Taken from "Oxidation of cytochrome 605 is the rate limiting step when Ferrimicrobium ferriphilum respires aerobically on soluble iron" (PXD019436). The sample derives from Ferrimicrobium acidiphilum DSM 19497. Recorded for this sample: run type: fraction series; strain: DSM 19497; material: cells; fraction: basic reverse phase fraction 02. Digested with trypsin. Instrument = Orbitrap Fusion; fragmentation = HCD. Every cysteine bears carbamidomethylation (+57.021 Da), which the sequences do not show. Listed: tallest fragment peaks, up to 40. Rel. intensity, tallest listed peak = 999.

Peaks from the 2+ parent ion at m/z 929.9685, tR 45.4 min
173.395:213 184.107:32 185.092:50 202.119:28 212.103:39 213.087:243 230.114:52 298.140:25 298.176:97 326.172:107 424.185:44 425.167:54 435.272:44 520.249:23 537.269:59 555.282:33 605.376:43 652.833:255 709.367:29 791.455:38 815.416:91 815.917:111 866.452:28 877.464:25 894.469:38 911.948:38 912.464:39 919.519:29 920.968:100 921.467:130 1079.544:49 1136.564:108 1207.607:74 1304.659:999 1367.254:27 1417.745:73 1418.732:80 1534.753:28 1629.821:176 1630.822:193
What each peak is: 435.272 is y3, 605.376 is y5, 791.455 is y6, 919.519 is y7, 1079.544 is y8, 1136.564 is y9, 1207.607 is y10, 1304.659 is y11, 652.833 is y11(2+), 1417.745 is y12, 709.367 is y12(2+), 1629.821 is y14, 815.416 is y14(2+), 230.114 is b2, 555.282 is b5, 212.103 is b2-H2O, 213.087 is b2-NH3, 424.185 is b4-H2O, 425.167 is b4-NH3, 537.269 is b5-H2O, 202.119 is a2, 920.968 is precursor-H2O(2+), 921.467 is precursor-NH3(2+), 326.172 is int PDI, 815.917 is y14(2+) 13C, 1630.822 is y14 13C
What it could be:
* QTPDIPAGCQWGIFLR	confident, 99%
Modified residues: only the fixed ones; Formula: C84H127N23O23S; Theoretical neutral mass: 1857.9196 Da; Intensity explained: 81%; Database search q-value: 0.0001; Protein: maltose alpha-D-glucosyltransferase (treS, A0A0D8FYM6); Protein positions: 302-317; Precursor neutral mass: 1857.922 Da